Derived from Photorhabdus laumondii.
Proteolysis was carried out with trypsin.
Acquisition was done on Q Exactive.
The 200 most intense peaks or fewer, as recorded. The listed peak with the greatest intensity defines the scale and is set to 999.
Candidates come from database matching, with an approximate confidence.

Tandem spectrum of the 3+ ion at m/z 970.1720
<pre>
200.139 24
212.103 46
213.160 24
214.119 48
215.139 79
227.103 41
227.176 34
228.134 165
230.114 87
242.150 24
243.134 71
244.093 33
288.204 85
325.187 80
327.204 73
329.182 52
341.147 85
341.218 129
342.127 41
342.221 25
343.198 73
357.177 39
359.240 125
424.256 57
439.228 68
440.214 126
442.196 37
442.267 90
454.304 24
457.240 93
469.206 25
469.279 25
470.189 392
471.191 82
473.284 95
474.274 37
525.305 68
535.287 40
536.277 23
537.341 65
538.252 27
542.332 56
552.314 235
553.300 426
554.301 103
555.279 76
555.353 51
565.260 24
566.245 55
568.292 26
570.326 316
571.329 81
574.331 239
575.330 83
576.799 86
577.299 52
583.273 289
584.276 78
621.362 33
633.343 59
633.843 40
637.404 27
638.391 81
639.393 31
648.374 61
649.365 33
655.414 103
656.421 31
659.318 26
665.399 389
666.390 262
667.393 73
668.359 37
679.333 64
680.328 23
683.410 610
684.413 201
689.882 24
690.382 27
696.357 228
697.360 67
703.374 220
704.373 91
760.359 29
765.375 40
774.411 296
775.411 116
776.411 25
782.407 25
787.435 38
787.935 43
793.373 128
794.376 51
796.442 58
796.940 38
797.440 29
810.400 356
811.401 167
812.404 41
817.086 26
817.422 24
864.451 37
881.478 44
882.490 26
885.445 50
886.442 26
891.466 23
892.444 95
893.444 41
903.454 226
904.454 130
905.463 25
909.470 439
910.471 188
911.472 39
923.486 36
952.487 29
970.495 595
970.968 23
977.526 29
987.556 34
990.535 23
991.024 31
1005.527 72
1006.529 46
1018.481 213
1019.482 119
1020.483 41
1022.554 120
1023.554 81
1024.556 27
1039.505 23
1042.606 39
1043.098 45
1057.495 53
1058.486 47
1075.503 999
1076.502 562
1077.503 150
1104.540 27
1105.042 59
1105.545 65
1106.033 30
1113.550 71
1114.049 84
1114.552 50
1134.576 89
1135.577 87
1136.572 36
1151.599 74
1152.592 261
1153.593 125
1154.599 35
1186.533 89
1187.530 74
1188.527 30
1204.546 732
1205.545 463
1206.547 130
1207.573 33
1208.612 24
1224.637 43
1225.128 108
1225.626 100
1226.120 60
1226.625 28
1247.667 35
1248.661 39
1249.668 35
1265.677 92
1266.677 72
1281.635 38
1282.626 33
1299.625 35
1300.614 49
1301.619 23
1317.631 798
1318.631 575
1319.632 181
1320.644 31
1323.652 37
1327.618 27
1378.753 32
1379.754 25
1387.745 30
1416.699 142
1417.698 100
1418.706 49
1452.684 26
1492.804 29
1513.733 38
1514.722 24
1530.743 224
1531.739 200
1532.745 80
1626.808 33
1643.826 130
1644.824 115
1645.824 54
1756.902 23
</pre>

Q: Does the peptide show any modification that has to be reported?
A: Nope.

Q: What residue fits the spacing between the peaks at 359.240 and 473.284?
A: A gap of 114.044 fits asparagine (N), residue mass 114.043.

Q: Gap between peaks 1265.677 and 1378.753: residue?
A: Between the peaks lies a gap of 113.076, matching leucine or isoleucine (L/I), for which the residue mass is 113.084.

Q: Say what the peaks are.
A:
m/z 288.204: y2 +LR
m/z 359.240: y3 +A
m/z 473.284: y4 +N
m/z 574.331: y5 +T
m/z 703.374: y6 +E
m/z 774.411: y7 +A
m/z 903.454: y8 +E
m/z 1018.481: y9 +D
m/z 1075.503: y10 +G
m/z 538.252: y10^2
m/z 1204.546: y11 +E
m/z 1317.631: y12 +L
m/z 659.318: y12^2
m/z 1416.699: y13 +V
m/z 1530.743: y14 +N
m/z 1643.826: y15 +L
m/z 1756.902: y16 +I
m/z 1113.550: y20^2
m/z 230.114: b2 +QT
m/z 343.198: b3 +I
m/z 457.240: b4 +N
m/z 570.326: b5 +L
m/z 683.410: b6 +I
m/z 1152.592: b10
m/z 1265.677: b11 +I
m/z 1378.753: b12 +L
m/z 1492.804: b13 +N
m/z 885.445: y8-H2O
m/z 1057.495: y10-H2O
m/z 1058.486: y10-NH3
m/z 1186.533: y11-H2O
m/z 1299.625: y12-H2O
m/z 1300.614: y12-NH3
m/z 1626.808: y15-NH3
m/z 1104.540: y20-H2O^2
m/z 1105.042: y20-NH3^2
m/z 212.103: b2-H2O
m/z 325.187: b3-H2O
m/z 439.228: b4-H2O
m/z 440.214: b4-NH3
m/z 552.314: b5-H2O
m/z 553.300: b5-NH3
m/z 665.399: b6-H2O
m/z 1134.576: b10-H2O
m/z 1247.667: b11-H2O
m/z 542.332: a5
m/z 655.414: a6
m/z 200.139: int(IN-CO)
m/z 213.160: int(VL)
m/z 214.119: int(NV)
m/z 215.139: int(TI)
m/z 227.103: int(PE)
m/z 227.176: int(LI)
m/z 228.134: int(IN)
m/z 243.134: int(EI)
m/z 244.093: int(EN)
m/z 327.204: int(LNV)
m/z 329.182: int(TIN)
m/z 341.147: int(PEN)
m/z 341.218: int(INL)
m/z 357.177: int(NEI)
m/z 442.267: int(TINL)
m/z 454.304: int(INLI)
m/z 470.189: int(PENE)
m/z 583.273: int(PENEI)
m/z 696.357: int(PENEIL)
m/z 342.221: int(INL) iso1
m/z 471.191: int(PENE) iso1
m/z 554.301: b5-NH3 iso1
m/z 571.329: b5 iso1
m/z 575.330: y5 iso1
m/z 584.276: int(PENEI) iso1
m/z 656.421: a6 iso1
m/z 684.413: b6 iso1
m/z 697.360: int(PENEIL) iso1
m/z 704.373: y6 iso1
m/z 775.411: y7 iso1
m/z 776.411: y7 iso2
m/z 886.442: y8-H2O iso1
m/z 904.454: y8 iso1
m/z 905.463: y8 iso2
m/z 1019.482: y9 iso1
m/z 1020.483: y9 iso2
m/z 1076.502: y10 iso1
m/z 1077.503: y10 iso2
m/z 1105.545: y20-NH3^2 iso1
m/z 1106.033: y20-NH3^2 iso2
m/z 1114.049: y20^2 iso1
m/z 1114.552: y20^2 iso2
m/z 1135.577: b10-H2O iso1
m/z 1136.572: b10-H2O iso2
m/z 1153.593: b10 iso1
m/z 1154.599: b10 iso2
m/z 1187.530: y11-H2O iso1
m/z 1188.527: y11-H2O iso2
m/z 1205.545: y11 iso1
m/z 1206.547: y11 iso2
m/z 1248.661: b11-H2O iso1
m/z 1249.668: b11-H2O iso2
m/z 1266.677: b11 iso1
m/z 1301.619: y12-NH3 iso1
m/z 1318.631: y12 iso1
m/z 1319.632: y12 iso2
m/z 1320.644: y12 iso3
m/z 1379.754: b12 iso1
m/z 1417.698: y13 iso1
m/z 1418.706: y13 iso2
m/z 1531.739: y14 iso1
m/z 1532.745: y14 iso2
m/z 1644.824: y15 iso1
m/z 1645.824: y15 iso2

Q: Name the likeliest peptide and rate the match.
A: {"QTINLIPENEILNVLEGDEAETNALR": "secure, 99%"}

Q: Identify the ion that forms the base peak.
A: That's y10 at m/z 1075.503, in other words the last 10 residues (GDEAETNALR), charge 1+.

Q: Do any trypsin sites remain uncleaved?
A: The peptide contains none.

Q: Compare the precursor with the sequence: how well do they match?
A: We calculate m/z 970.1681, so the error is +4.0 ppm.

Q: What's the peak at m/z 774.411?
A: m/z 774.411 = y7; the last 7 residues (AETNALR), charge 1+.